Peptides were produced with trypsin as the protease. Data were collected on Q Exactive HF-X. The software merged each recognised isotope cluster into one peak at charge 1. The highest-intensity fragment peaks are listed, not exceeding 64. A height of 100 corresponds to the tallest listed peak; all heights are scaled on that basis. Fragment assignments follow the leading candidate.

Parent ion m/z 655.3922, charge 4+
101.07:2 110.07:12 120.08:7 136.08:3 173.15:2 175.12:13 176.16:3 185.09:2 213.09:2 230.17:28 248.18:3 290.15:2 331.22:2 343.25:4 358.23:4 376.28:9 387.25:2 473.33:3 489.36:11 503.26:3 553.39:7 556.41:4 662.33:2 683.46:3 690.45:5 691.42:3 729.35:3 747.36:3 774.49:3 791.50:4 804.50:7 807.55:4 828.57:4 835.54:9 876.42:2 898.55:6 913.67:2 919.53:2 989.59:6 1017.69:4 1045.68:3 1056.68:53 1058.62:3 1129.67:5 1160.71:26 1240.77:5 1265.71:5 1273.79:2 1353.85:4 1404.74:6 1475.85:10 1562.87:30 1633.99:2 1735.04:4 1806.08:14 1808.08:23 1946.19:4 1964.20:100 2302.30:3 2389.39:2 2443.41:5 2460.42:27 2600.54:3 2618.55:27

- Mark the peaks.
  175.12 is y(1)+ +R; 989.59 is y(6)+; 1265.71 is y(8)+ +FE; 1562.87 is y(11)+ +PSI; 358.23 is b(1)+ +[TMT6plex]-Q; 828.57 is b(3)+ +LK[TMT6plex]; 1056.68 is b(5)+ +LD; 1240.77 is b(7)+ +PS; 1353.85 is b(8)+ +I; 2618.55 is prec+; 101.07 is imm. Q; 120.08 is imm. F; 230.17 is intact tag

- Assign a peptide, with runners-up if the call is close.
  {"[TMT6plex]-QLK[TMT6plex]LDPSIFESLQK[TMT6plex]ER": "99%"}

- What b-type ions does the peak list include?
  b1, b3, b5, b7 and b8.